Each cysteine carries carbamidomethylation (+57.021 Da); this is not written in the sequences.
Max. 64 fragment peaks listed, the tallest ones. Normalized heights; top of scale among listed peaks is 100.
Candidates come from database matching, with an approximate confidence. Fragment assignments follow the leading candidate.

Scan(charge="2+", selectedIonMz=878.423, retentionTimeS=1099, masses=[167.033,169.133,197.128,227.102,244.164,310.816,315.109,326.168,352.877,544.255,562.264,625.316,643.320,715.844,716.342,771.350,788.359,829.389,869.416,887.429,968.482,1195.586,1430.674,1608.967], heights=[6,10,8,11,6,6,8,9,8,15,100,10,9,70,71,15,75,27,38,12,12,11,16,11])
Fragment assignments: 562.264 is y5, 788.359 is y7 +PE, 887.429 is y8 +V, 1430.674 is y13, 715.844 is y13^2+, 197.128 is b2 +VP, 326.168 is b3 +E, 869.416 is b8, 968.482 is b9 +V, 544.255 is y5-H2O, 771.350 is y14-H2O^2+, 169.133 is a2, 227.102 is int(PE), 315.109 is int(PGC), 643.320 is int(PGCTKV), 716.342 is y13^2+ isotope
Assignment: VPEPGCTKVPEPGCTK (90%)
Mods: only the fixed ones; Matched intensity: 85%; Bond coverage: 5 of 15; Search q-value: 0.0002; Neutral mass: 1754.831 Da

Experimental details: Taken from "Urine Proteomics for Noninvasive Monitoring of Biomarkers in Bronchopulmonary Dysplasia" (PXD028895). Species sampled: Homo sapiens. Feasibility study of urine proteomics in extremely low gestational age newborns at risk for bronchopulmonary dysplasia, using urine collected within 72 hours of birth. About half of the infants later developed bronchopulmonary dysplasia and half served as controls. Cleavage enzyme: trypsin. The spectra come from Q Exactive, and fragmentation was by HCD.